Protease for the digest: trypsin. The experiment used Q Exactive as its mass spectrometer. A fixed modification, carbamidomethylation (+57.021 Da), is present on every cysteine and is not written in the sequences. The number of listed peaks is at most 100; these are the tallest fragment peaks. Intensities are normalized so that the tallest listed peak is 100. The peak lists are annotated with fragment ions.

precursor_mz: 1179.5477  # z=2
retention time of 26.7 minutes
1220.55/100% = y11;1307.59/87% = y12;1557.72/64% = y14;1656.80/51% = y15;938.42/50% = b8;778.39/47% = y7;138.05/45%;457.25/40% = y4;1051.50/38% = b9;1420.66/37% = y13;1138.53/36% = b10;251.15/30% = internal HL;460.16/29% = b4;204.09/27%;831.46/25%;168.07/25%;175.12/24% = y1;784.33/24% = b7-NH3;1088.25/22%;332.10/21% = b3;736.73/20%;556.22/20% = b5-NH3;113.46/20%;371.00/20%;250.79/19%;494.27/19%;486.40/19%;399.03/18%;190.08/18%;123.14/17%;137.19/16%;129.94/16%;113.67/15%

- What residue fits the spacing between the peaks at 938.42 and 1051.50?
  The residue matching the gap of 113.08 is leucine or isoleucine (L/I), residue mass 113.08.

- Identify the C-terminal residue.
  R, arginine.

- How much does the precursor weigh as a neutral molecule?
  2357.081 Da, the result of (m/z minus 1.00728) times 2.

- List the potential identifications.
  CGNQLEVHLSPETDAYSPGQR
P(correct): 99%

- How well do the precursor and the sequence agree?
  Compared with the calculated m/z (1179.5426), the error amounts to +4.3 ppm.

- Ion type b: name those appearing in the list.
  b3, b4, b8, b9 and b10.